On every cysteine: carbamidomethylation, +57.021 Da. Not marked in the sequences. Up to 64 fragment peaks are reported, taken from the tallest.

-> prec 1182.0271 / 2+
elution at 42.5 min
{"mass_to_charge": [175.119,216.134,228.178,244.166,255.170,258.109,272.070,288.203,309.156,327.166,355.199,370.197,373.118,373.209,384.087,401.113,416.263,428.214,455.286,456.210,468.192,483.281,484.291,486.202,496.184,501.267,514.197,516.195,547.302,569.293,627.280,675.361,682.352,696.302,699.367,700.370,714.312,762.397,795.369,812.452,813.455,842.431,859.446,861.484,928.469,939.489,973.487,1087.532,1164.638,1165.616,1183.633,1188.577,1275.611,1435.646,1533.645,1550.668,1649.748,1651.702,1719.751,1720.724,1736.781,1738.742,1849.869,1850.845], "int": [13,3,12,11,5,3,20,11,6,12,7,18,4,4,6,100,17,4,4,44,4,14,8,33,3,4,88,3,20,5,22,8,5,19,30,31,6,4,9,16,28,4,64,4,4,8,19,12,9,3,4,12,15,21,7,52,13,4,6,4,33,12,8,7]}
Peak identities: 175.119 y1, 272.070 b2, 288.203 y2, 373.118 a3, 384.087 b3-17, 401.113 b3, 416.263 y3, 486.202 a4, 496.184 b4-18, 514.197 b4, 547.302 y4, 627.280 b5, 675.361 y5, 696.302 b6-18, 714.312 b6, 762.397 y6, 795.369 b7-18, 859.446 y7, 973.487 y8, 1087.532 y9, 1188.577 y10, 1275.611 y11, 1435.646 y12, 1533.645 y13-17, 1550.668 y13, 1649.748 y14, 1719.751 y15-17, 1736.781 y15, 1849.869 y16
Potential peptides:
  CQ(-nh3)EILSVDCSTNNPSQMQLR 75%
  none of these 25%
Neutral mass: 2362.040 Da

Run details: The sample derives from Equus caballus. Paired proteomic comparison of seminal plasma and spermatozoa fractions obtained from the same ejaculates of adult stallions. The aim is to compare abundance-based functional specialization between the two semen compartments. Sample conditions: material: spermatozoa (semen pellet). Proteolysis: trypsin. MS2 spectra: HCD, acquired on Q Exactive HF.